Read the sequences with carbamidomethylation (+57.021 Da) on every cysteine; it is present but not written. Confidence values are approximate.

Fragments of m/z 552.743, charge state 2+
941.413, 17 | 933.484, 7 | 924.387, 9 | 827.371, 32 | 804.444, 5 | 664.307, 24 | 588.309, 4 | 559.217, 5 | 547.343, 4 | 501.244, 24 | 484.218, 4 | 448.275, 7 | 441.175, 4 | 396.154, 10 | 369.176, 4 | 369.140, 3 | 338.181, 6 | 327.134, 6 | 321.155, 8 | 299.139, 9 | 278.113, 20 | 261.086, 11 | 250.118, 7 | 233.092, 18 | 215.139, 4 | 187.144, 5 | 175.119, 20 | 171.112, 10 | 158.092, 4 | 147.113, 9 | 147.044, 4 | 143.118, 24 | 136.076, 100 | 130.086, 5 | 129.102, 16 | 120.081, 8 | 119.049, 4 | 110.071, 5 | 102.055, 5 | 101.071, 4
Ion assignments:
y1: 175.119
y2: 338.181
y3: 501.244
y4: 664.307
y5: 827.371
y6: 941.413
b2: 278.113
b3: 441.175
y1-NH3: 158.092
y2-NH3: 321.155
y3-NH3: 484.218
y6-NH3: 924.387
b2-NH3: 261.086
a2: 250.118
internal YY-CO: 299.139
internal YY: 327.134
Imm-Y: 136.076
Top candidate: YNYYYYR
Reliability: high
Next best: n/a
Modified residues: none
Formula: C55H65N11O14
Intensity explained: 64%
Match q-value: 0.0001
Protein match: Y-box-binding protein 1-like (LOC116302651, A0A6P8IMT1)
Residues: 111-117
Precursor neutral mass: 1103.471 Da
Order not fixed by the main ion series: none
Further peaks fit a co-eluting peptide: GLEEQVSTLK (2+), giving y1 147.113, b2 171.112, y4 448.275, y5 547.343, y7 804.444, y8 933.484

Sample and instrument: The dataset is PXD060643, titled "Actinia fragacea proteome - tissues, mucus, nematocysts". The sample was taken from Actinia fragacea. Experimental condition: material: nematocysts; extract: SDT buffer protein extract, trypsin digest. The protein sample was treated with trypsin for digestion. The instrument in this experiment was Q Exactive HF.